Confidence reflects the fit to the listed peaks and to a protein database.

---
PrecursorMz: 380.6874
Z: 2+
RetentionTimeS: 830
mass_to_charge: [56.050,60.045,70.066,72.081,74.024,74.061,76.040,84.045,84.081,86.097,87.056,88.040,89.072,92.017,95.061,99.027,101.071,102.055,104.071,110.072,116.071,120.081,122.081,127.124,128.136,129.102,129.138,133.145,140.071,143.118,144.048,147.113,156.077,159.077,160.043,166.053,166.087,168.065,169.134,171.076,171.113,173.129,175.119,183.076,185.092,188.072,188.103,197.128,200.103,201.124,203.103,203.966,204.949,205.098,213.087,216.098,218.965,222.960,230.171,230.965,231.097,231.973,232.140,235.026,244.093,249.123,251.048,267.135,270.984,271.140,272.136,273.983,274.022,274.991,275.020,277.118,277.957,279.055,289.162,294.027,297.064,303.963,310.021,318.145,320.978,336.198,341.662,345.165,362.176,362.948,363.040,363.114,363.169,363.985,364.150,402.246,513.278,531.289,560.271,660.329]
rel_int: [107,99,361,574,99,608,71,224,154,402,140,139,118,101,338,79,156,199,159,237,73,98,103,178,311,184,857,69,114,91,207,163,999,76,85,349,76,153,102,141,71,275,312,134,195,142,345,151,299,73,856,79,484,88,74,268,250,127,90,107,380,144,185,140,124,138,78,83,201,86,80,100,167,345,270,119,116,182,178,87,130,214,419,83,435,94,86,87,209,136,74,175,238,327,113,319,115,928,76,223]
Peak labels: 166.053 [y1], 362.176 [y3], 200.103 [b2], 271.140 [b3], 102.055 [y1-CH4SO], 201.124 [y2-CH4SO], 183.076 [b2-NH3], 70.066 [Imm-P], 72.081 [Imm-V], 84.045 [Imm-Q-NH3], 101.071 [Imm-Q]
Possible peptides:
#1 AQAQPVM(+15.99) (moderate, 80%)
#2 other (very low, 20%)
Precursor neutral mass: 759.360 Da

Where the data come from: Organism(s): Homo sapiens. Enzyme: trypsin. Fragment spectra were generated by HCD and measured on Q Exactive HF.